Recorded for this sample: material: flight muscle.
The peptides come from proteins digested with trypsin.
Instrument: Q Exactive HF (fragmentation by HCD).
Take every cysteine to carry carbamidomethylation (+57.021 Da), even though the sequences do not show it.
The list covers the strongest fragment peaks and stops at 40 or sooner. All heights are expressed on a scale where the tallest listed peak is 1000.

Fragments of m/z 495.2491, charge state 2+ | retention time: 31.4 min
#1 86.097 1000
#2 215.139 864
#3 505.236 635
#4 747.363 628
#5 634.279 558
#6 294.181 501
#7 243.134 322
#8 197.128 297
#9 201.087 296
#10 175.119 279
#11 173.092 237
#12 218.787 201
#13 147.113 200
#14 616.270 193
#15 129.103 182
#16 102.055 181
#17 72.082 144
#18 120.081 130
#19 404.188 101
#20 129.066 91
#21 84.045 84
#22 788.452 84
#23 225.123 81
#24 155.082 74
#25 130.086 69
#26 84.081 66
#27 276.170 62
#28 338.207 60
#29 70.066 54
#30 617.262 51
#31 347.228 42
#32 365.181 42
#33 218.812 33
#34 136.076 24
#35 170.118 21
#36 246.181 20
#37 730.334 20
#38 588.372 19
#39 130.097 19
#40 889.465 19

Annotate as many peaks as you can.
175.119 [y1 +R]; 404.188 [y3 +ND]; 505.236 [y4 +T]; 634.279 [y5 +E]; 747.363 [y6 +L]; 243.134 [b2 +EI]; 616.270 [y5-H2O]; 730.334 [y6-NH3]; 365.181 [y6-H2O++]; 225.123 [b2-H2O]; 338.207 [b3-H2O]; 102.055 [a1]; 215.139 [a2]; 84.045 [immonium E-H2O]; 86.097 [immonium L/I]

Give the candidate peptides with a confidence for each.
1) EILETNDR [99%]